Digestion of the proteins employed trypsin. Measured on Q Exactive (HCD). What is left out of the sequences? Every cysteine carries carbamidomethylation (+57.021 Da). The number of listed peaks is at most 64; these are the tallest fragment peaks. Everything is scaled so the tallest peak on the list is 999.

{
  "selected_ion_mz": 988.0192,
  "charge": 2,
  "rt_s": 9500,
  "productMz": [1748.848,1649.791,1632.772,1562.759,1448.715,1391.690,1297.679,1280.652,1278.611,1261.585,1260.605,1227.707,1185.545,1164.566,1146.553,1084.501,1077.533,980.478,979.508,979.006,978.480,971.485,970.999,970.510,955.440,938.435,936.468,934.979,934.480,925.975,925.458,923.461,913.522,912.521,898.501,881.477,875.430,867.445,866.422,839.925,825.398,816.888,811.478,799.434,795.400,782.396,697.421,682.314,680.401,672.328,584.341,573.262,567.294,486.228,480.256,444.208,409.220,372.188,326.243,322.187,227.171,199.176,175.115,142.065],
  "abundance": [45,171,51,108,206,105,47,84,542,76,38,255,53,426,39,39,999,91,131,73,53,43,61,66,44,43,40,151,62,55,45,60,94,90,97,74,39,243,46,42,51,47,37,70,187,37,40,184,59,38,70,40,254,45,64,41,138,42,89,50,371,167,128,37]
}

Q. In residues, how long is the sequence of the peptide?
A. The peptide has 19 residues.

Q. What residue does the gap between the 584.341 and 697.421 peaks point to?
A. The distance between the peaks is 113.080, which fits the residue mass of leucine or isoleucine (L/I), 113.084.

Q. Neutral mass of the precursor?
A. It is 1974.024 Da, since (m/z − 1.00728) × 2 gives that value.

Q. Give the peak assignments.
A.
322.187,y2
326.243,b3
372.188,int(SNGL)
409.220,y3
444.208,int(QLDS)
480.256,y4
567.294,y5
584.341,b6
680.401,b7-NH3
682.314,y6
697.421,b7
795.400,y7
816.888,y16-NH3++
825.398,y16++
866.422,y17-NH3++
881.477,b9-NH3
898.501,b9
923.461,y8
979.006,prec-H2O++
979.508,prec-NH3++
980.478,y9
1077.533,y10
1146.553,y11-H2O
1164.566,y11
1260.605,y12-H2O
1261.585,y12-NH3
1278.611,y12
1391.690,y13
1448.715,y14
1562.759,y15
1632.772,y16-NH3
1649.791,y16
1748.848,y17

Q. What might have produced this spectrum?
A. LLVSNGLNSPGQLDSASFR
Certainty: 99%
Could also be: none